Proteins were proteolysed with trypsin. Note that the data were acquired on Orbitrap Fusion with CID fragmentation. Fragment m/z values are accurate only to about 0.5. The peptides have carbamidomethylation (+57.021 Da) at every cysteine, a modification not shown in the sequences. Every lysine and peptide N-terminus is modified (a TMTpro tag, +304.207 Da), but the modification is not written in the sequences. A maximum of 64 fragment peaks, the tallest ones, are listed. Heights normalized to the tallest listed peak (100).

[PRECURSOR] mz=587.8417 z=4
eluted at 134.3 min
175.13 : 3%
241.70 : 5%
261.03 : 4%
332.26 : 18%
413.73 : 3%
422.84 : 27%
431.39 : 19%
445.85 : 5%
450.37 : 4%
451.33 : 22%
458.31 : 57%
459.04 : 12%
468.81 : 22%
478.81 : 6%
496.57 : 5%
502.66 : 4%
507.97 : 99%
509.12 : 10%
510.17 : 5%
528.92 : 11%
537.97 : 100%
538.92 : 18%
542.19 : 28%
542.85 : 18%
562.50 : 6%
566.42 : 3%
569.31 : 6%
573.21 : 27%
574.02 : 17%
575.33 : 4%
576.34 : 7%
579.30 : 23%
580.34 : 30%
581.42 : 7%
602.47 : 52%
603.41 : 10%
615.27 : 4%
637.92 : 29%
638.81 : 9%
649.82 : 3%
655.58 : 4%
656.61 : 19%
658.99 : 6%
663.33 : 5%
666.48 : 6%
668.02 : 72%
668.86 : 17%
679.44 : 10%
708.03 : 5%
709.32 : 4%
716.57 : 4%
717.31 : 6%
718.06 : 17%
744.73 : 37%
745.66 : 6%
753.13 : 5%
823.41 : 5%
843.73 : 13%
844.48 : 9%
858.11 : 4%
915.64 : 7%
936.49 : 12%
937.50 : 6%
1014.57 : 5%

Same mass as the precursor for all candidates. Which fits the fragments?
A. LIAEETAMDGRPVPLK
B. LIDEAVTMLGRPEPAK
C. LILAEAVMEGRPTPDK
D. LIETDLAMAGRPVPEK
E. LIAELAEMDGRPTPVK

C, sequence LILAEAVMEGRPTPDK.

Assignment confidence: very strong
Fragment assignments: y7^2+ (537.97), b7^2+ (507.97), y9^2+ (668.02), b6^2+ (458.31), y8^2+ (602.47), b11^2+ (744.73), b9^2+ (637.92), b8^2+ (573.21), y1 (451.33), y5^2+ (431.39), y3^2+ (332.26), b13^2+ (843.73), b5 or y5-17 (844.48), b6 (915.64), b10^2+ (666.48), y10^2+ (717.31), y11^2+ (753.13), b7 (1014.57), y3 (663.33), y2 (566.42)